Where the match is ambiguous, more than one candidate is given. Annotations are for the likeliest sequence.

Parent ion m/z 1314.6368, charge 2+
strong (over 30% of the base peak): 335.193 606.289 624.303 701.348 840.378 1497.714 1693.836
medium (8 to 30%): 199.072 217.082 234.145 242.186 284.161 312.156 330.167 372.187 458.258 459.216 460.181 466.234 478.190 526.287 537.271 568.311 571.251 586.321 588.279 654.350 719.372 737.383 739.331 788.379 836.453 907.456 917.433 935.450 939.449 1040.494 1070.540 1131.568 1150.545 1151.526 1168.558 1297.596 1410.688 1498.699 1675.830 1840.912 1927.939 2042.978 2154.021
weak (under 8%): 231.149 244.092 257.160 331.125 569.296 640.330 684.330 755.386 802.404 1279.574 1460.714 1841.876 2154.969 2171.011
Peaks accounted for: 1693.836 y16+, 624.303 y6+, 840.378 y8+, 606.289 y6-H2O+, 335.193 y3+, 1497.714 y14+, 701.348 b6+, 242.186 internal LK, 312.156 b3-H2O+, 586.321 b5+, 466.234 y4+, 234.145 y2+, 1297.596 y12+, 935.450 b8+, 939.449 y9+, 739.331 y7+, 1040.494 y10+, 217.082 b2+, 568.311 b5-H2O+, 537.271 y5+, 2042.978 y19+, 1675.830 y16-H2O+, 1168.558 y11+, 1840.912 y17+, 1927.939 y18+, 917.433 b8-H2O+, 1410.688 y13+, 526.287 internal PVSLE, 330.167 b3+, 372.187 internal KQD, 284.161 internal PVS, 654.350 internal PVSLEQ, 1131.568 b10+, 907.456 a8+, 788.379 b7+, 199.072 b2-H2O+, 458.258 b4+, 1151.526 y11-NH3+, 1150.545 y11-H2O+, 331.125 internal QDS, 1279.574 y12-H2O+, 244.092 internal QD, 2171.011 y20+, 569.296 b5-NH3+, 257.160 internal KQ
Sequences that fit: {"DTLKQDSFPVSLEQTVTDSAMTSK": "very high, 99%"}
Modifications: none
Error: -1.7 ppm
Bond coverage: 20 of 23
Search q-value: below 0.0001
Source protein: Microtubule-associated protein (MAP2, A0ABI7YUH5)
Taxon: Felis catus

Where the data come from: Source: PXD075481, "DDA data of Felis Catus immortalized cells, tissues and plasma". Taxon: Felis catus. Sample details: material: brain tissue; health: healthy. The proteins had been digested by trypsin. Fragmentation: HCD; instrument: Q Exactive HF.